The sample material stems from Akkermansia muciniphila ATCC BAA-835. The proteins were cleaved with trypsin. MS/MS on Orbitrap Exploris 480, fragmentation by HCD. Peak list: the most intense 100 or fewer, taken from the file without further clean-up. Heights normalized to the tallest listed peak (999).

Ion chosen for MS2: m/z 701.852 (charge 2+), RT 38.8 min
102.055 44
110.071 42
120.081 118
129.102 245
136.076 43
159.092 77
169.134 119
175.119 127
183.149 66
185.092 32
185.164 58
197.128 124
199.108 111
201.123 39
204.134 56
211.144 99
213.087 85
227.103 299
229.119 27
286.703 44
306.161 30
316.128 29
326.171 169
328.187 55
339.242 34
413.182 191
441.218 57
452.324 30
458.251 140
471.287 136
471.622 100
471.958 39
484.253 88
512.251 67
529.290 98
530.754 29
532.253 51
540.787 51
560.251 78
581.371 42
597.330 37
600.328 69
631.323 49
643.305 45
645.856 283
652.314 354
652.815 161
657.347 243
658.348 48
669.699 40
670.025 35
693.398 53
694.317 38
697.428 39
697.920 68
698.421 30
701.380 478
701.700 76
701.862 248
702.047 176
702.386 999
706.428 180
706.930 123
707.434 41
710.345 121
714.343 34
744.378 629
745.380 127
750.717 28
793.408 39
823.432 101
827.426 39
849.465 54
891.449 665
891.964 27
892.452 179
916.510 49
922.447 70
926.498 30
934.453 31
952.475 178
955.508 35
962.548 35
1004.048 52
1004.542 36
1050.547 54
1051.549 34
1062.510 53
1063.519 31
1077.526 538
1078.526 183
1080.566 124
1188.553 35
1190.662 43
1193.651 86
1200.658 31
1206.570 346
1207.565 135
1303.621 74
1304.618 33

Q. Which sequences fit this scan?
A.
- VPEWFSGAAPWR: very high

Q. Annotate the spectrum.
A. y8 = 891.449, y7 = 744.378, y9 = 1077.526, y11²⁺ = 652.314, y10 = 1206.570, PE internal = 227.103, y6 = 657.347, PEW internal = 413.182, y9 13C = 1078.526, y8 13C = 892.452, b3 = 326.171, y11²⁺ 13C = 652.815, y3 = 458.251, y10 13C = 1207.565, y7 13C = 745.380, y1 = 175.119, b2 = 197.128, a2 = 169.134, imm(F) = 120.081, PE-CO internal = 199.108, y4 = 529.290, a4 = 484.253, PEWF internal = 560.251, imm(W) = 159.092, y11 = 1303.621, y5 = 600.328, b4 = 512.251, y6 13C = 658.348, y11-H2O²⁺ = 643.305, imm(E) = 102.055, y10-H2O = 1188.553, y11 13C = 1304.618, y9-NH3²⁺ = 530.754, EW internal = 316.128

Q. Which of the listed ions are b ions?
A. b2, b3 and b4.

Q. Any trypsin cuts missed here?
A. No, none.

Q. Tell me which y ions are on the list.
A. y1, y3, y4, y5, y6, y7, y8, y9, y10 and y11.